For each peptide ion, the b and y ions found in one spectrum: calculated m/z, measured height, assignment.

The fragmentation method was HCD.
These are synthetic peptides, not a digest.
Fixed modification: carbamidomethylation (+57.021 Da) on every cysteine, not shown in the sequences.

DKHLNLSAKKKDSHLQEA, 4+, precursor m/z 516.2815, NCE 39
191.098	19	b3 2+
219.098	15	y2
244.129	100	b2
304.661	46	b5 2+
361.203	17	b6 2+
381.188	85	b3
440.238	10	b8 2+
489.276	20	b13 3+
494.272	94	b4
523.618	11	y14 3+
534.962	78	b14 3+
561.313	10	y15 3+
568.333	31	b10 2+
572.657	87	b15 3+
608.315	59	b5
615.343	50	b16 3+
627.844	12	y11 2+
671.360	35	y12 2+
721.399	25	b6
727.902	21	y13 2+
801.939	27	b14 2+
858.481	15	b15 2+

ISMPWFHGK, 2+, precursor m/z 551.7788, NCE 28
147.113	7	y1
201.123	24	b2
204.134	3	y2
341.193	10	y3
386.200	35	y6 2+
451.721	25	y7 2+
488.262	9	y4
495.237	3	y8 2+
674.341	10	y5
771.394	100	y6
899.423	1	b7
902.434	21	y7
989.466	32	y8

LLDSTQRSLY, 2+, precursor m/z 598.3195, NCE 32
182.081	15	y1
227.175	17	b2
295.165	3	y2
342.202	7	b3
407.725	1	b7 2+
429.234	1	b4
451.241	2	b8 2+
538.298	5	y4
666.357	9	y5
767.405	12	y6
814.442	2	b7
854.437	35	y7
901.474	8	b8
969.464	100	y8
1014.558	6	b9
1082.548	16	y9

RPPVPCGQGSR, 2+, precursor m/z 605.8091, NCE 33
175.119	57	y1
254.161	11	b2
450.282	39	b4
475.237	8	b9 2+
518.753	7	b10 2+
527.759	96	y10 2+
707.366	10	b6
761.336	31	y7
892.446	14	b8
949.467	8	b9
957.457	23	y9
1036.499	21	b10
1054.510	100	y10

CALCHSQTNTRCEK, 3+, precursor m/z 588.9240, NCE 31
147.113	10	y1
232.075	46	b2
345.159	20	b3
562.262	20	y9 2+
630.791	34	y10 2+
693.335	9	y5
710.806	80	y11 2+
767.348	100	y12 2+
802.867	28	y13 2+
809.830	16	b13 2+
908.425	12	y7
1123.516	10	y9

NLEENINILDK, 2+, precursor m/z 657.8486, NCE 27
147.113	5	y1
228.134	62	b2
262.140	16	y2
357.177	24	b3
375.224	21	y3
415.243	1	y7 2+
479.764	1	y8 2+
486.219	6	b4
488.308	8	y4
544.285	1	y9 2+
600.262	5	b5
600.827	4	y10 2+
602.351	28	y5
713.346	9	b6
715.435	11	y6
827.389	2	b7
829.478	26	y7
958.520	54	y8
1053.557	1	b9
1087.563	100	y9
1200.647	1	y10

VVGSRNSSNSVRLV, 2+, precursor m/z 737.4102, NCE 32
199.144	9	b2
231.170	6	y2
256.166	3	b3
387.271	5	y3
486.340	4	y4
494.744	4	b10 2+
499.299	6	b5
573.372	4	y5
609.831	4	y11 2+
613.342	4	b6
622.329	43	b12 2+
638.342	3	y12 2+
678.871	10	b13 2+
687.876	100	y13 2+
774.447	4	y7
861.479	5	y8
975.522	9	y9
988.481	5	b10
1087.549	6	b11

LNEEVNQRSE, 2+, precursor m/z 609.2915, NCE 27
148.060	3	y1
228.134	62	b2
235.092	11	y2
317.151	1	y5 2+
357.177	26	b3
366.685	1	y6 2+
391.194	22	y3
486.219	22	b4
492.249	5	b8 2+
495.728	7	y8 2+
519.252	21	y4
535.765	4	b9 2+
552.749	13	y9 2+
585.288	10	b5
633.295	100	y5
699.331	3	b6
732.363	65	y6
827.389	2	b7
861.406	52	y7
983.490	6	b8
990.449	78	y8
1104.492	16	y9

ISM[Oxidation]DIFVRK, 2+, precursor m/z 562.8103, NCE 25
147.113	6	y1
201.123	6	b2
303.214	7	y2
402.282	7	y3
462.752	52	y7 2+
463.186	15	b4
489.758	5	b8 2+
506.268	100	y8 2+
549.351	29	y4
662.435	13	y5
777.462	28	y6
924.497	15	y7
1011.529	19	y8

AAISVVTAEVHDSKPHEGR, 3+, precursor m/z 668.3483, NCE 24
143.081	6	b2
175.119	5	y1
256.166	8	b3
298.151	2	y5 2+
343.198	8	b4
442.266	5	b5
463.228	3	y8 2+
541.334	3	b6
581.292	7	y10 2+
595.295	6	y5
645.813	8	y11 2+
681.331	16	y12 2+
731.855	39	y13 2+
781.390	100	y14 2+
830.924	30	y15 2+
874.440	79	y16 2+
930.982	9	y17 2+
1062.508	3	y9

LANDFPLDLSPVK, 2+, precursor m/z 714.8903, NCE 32
147.113	6	y1
185.128	19	b2
246.181	2	y2
299.171	7	b3
343.234	21	y3
414.198	16	b4
430.266	15	y4
434.761	6	y8 2+
508.295	4	y9 2+
543.350	11	y5
561.267	4	b5
658.377	7	y6
771.461	7	y7
868.514	100	y8
886.430	1	b8
1015.582	23	y9
1130.609	11	y10
1244.652	11	y11
1315.689	5	y12

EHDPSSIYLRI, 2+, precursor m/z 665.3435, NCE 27
267.109	39	b2
288.203	6	y2
382.136	38	b3
564.350	10	y4
599.796	5	b10 2+
600.822	9	y10 2+
948.551	100	y8
1063.578	38	y9

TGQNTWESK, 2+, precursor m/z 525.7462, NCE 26
147.113	22	y1
159.076	36	b2
234.145	52	y2
287.135	21	b3
363.187	23	y3
401.178	8	b4
446.712	30	y7 2+
475.222	12	y8 2+
549.267	32	y4
650.314	43	y5
688.305	2	b6
764.357	100	y6
892.416	28	y7
949.437	34	y8